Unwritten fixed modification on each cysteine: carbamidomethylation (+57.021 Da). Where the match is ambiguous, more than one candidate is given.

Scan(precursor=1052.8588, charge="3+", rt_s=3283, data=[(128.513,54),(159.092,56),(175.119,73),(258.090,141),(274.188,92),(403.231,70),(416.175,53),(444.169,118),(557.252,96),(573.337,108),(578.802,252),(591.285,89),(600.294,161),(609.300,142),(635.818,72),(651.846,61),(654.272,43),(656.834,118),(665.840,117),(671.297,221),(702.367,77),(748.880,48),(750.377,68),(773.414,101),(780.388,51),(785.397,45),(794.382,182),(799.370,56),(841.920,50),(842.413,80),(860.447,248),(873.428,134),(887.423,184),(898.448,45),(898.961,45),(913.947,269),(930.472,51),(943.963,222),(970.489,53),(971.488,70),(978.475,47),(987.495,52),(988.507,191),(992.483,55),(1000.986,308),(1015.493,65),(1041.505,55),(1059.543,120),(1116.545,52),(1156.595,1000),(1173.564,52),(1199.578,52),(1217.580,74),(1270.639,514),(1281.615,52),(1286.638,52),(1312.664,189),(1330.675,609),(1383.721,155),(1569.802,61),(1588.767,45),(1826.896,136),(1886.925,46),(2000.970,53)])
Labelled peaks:
* 159.092 = immonium W
* 175.119 = y1
* 258.090 = int. PC
* 274.188 = y2
* 403.231 = y3
* 416.175 = int. QSAE
* 444.169 = int. PCW
* 557.252 = int. LPCW
* 573.337 = y5
* 578.802 = y11^2
* 600.294 = b12-18^2
* 609.300 = b12^2
* 635.818 = y12^2
* 656.834 = b13-18^2
* 665.840 = b13^2
* 671.297 = int. PCWLN
* 750.377 = b7
* 773.414 = y7
* 785.397 = y14^2
* 794.382 = b15^2
* 860.447 = y8
* 887.423 = b16^2
* 913.947 = y16^2
* 943.963 = b17^2
* 970.489 = y17^2
* 971.488 = y9-17
* 987.495 = a10
* 988.507 = y9
* 992.483 = b18-17^2
* 1000.986 = b18^2
* 1015.493 = b10
* 1059.543 = y10
* 1116.545 = b11
* 1156.595 = y11
* 1199.578 = b12-18
* 1217.580 = b12
* 1270.639 = y12
* 1312.664 = b13-18
* 1330.675 = b13
* 1383.721 = y13
* 1569.802 = y14
* 1826.896 = y16
* 1886.925 = b17
* 2000.970 = b18
Interpretation: SPVSEHLGHATTLPCWLNPAQSAEGLEVR
ID confidence: confident, 99%
Modified residues: only the fixed ones; Calculated mass: 3155.5458 Da; Explained intensity: 86%; Bond coverage: 17 of 28; Neutral mass: 3155.555 Da; Stretches of unproven order: S1-L7, G8-A10, P14-C15, A23-E24, G25-L26

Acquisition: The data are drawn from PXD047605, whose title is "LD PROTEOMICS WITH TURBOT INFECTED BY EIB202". Source species: Scophthalmus maximus. Sample conditions: material: liver lipid droplets; time: 48 hours post-injection; treatment: PBS injection (control). Digest: trypsin. Instrument = Q Exactive HF; fragmentation = HCD.